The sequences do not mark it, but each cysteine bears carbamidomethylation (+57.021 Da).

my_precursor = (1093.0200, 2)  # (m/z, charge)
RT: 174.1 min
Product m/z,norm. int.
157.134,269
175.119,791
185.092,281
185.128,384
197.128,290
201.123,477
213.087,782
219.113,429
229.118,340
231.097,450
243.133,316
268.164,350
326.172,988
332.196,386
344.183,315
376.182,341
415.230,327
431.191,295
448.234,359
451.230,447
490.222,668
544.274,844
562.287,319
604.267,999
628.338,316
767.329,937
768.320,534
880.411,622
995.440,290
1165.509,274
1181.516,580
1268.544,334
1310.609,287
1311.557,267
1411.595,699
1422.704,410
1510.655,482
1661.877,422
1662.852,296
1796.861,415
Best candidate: ETIFAIVTEGEDIYNNNDK
Probability correct: 0.99
Next best: n/a
Modifications: none
Calculated mass: 2184.0223 Da
Error: +1.5 ppm
Matched intensity: 59%
Cleavages seen: 11 of 18
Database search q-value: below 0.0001
Measured neutral mass: 2184.025 Da
Order not fixed by the main ion series: E1-T2, F4-A5, T8-E11, N17-K19
Peaks accounted for:
m/z 376.182: y3
m/z 490.222: y4
m/z 604.267: y5
m/z 767.329: y6
m/z 880.411: y7
m/z 995.440: y8
m/z 1411.595: y12
m/z 1510.655: y13
m/z 231.097: b2
m/z 344.183: b3
m/z 562.287: b5
m/z 213.087: b2-H2O
m/z 326.172: b3-H2O
m/z 544.274: b5-H2O
m/z 157.134: int. AI-CO
m/z 185.128: int. AI
m/z 201.123: int. VT
m/z 219.113: int. FA
m/z 229.118: int. DI
m/z 332.196: int. IFA

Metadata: The sample was obtained from Schistosoma mansoni. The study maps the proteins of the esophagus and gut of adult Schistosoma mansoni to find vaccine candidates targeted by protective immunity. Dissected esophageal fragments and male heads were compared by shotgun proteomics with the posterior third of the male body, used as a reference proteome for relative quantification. Sample conditions: material: male posterior third (back end); time: adult, 45 days after mouse infection; sex: male. Digested with trypsin.